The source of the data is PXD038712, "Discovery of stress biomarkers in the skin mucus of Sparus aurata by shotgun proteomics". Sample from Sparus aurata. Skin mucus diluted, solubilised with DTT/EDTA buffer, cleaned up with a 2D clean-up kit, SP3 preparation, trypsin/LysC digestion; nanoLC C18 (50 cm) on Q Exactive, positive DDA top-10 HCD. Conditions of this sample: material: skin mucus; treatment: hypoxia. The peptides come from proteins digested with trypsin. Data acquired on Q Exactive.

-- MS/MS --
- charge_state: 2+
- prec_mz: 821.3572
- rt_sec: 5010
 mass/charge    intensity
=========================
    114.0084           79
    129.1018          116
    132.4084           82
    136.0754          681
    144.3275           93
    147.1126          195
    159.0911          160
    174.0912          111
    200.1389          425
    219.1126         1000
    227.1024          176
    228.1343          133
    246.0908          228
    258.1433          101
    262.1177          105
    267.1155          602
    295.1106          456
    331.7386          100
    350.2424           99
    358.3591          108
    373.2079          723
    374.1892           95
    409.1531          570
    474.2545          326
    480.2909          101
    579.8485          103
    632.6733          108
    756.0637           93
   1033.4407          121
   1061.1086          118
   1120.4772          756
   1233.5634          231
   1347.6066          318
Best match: YMNISDEWETPEK (confident)
Modifications: none
Molecular formula: C72H104N16O26S
Error: -1.8 ppm
Bond coverage: 7 of 12
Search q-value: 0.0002
Protein: Eukaryotic translation initiation factor 3 subunit B (EIF3B, A0A671UUP7)
Organism: Sparus aurata
Observed mass: 1640.700 Da
Identified fragments: 129.1018 -> y1-H2O | 136.0754 -> immonium Y | 147.1126 -> y1 | 159.0911 -> immonium W | 200.1389 -> NI-CO internal | 227.1024 -> PE internal | 228.1343 -> NI internal | 246.0908 -> MN internal | 258.1433 -> y2-H2O | 267.1155 -> a2 | 295.1106 -> b2 | 373.2079 -> y3 | 409.1531 -> b3 | 474.2545 -> y4 | 1033.4407 -> y8 | 1120.4772 -> y9 | 1233.5634 -> y10 | 1347.6066 -> y11